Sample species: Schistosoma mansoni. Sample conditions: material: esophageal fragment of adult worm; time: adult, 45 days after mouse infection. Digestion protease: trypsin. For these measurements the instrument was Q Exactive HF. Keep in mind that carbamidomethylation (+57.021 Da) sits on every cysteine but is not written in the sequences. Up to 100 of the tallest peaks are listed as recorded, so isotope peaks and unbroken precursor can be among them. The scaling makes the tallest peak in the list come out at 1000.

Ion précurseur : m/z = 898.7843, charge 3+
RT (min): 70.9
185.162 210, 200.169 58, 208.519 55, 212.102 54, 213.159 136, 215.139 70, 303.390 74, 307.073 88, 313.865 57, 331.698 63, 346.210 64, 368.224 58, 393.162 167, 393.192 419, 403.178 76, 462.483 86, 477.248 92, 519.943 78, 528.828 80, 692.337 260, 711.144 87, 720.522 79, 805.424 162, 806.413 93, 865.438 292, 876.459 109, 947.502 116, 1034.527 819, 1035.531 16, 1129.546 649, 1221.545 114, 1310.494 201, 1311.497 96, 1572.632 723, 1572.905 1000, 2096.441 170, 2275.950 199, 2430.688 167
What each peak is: [(185.16, "a(2)"), (213.16, "b(2)"), (477.25, "y(4)"), (692.34, "y(6)"), (805.42, "y(7)"), (865.44, "b(8)"), (876.46, "y(8)"), (947.50, "y(9)"), (1034.53, "y(10)"), (1035.53, "y(10) 13C")]
Ranked matches:
- VLTVEDHAPEGGIGDAVSAALSQCGIK (strong)
Mods: only the fixed ones; Calculated monoisotopic mass: 2693.3330 Da; Explained intensity: 30%; Bond coverage: 8 of 26; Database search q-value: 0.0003; Precursor neutral mass: 2693.331 Da; Residues the ladder does not order: V1-L2, T3-A8, P9-V17, S22-Q23, C24-K27